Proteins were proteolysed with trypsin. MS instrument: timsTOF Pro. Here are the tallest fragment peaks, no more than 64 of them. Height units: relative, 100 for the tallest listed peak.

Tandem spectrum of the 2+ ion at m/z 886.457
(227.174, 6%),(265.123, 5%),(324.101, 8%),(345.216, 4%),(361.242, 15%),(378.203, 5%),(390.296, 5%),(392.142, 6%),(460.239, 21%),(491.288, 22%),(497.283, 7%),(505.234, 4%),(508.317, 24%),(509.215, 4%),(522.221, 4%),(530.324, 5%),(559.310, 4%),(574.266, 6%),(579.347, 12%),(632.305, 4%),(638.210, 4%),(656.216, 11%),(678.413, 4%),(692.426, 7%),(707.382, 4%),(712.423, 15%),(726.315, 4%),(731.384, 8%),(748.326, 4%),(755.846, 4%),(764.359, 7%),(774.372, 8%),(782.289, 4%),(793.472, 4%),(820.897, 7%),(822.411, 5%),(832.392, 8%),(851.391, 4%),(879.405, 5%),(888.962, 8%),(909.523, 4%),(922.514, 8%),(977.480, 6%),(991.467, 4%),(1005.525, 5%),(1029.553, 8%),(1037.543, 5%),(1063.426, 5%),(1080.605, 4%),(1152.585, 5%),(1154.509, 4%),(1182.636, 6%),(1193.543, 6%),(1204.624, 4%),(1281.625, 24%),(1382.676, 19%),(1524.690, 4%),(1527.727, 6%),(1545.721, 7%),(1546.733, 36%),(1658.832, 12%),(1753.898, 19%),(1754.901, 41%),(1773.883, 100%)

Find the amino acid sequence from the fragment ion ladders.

Precursor (2+) at m/z 886.457: neutral mass 1770.899 Da.

Beginning at water plus a proton (19.018), read the y ions from the C-terminus:
y(n) 361.242: +342.224 = a gap of unknown composition
y(n) 508.317: +147.075 = F
y(n) 579.347: +71.030 = A
y(n) 692.426: +113.079 = L/I
y(n) 793.472: +101.046 = T
y(n) 922.514: +129.042 = E
y(n) 1037.543: +115.029 = D
y(n) 1152.585: +115.042 = D
y(n) 1281.625: +129.040 = E
y(n) 1382.676: +101.051 = T
y(n) 1545.721: +163.045 = Y
End of the y ladder to MH+: 226.19 = perhaps L/I + L/I

The b series goes from the N-terminus, and its starting value is a proton (1.007):
b2 227.174: +226.167 = perhaps L/I + L/I
b4 491.288: +264.114 = a gap consistent with T + Y
b(n) 1193.543: +702.255 = a gap of unknown composition

What the steps support is [226.167]YTEDDETLAF[342.224]; they leave the rest open. Mass does not tell L from I, so L stands for either.

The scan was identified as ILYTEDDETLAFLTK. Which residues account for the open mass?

226.167 Da is IL, whose residues add up to 226.168.
342.224 Da is LTK, whose residues add up to 342.227.
Whole peptide: calculated 1770.893 Da, measured 1770.899.

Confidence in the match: confident, 99%
Ions assigned: y3 +LTK = 361.242 | y4 +F = 508.317 | y5 +A = 579.347 | y6 +L = 692.426 | y7 +T = 793.472 | y8 +E = 922.514 | y9 +D = 1037.543 | y10 +D = 1152.585 | y11 +E = 1281.625 | y12 +T = 1382.676 | y13 +Y = 1545.721 | y14 +L = 1658.832 | b2 +IL = 227.174 | b4 +YT = 491.288 | b10 = 1193.543 | y11-H2O 2+ = 632.305 | y13-H2O = 1527.727 | y13-H2O 2+ = 764.359 | y14-H2O 2+ = 820.897 | int(LYT) = 378.203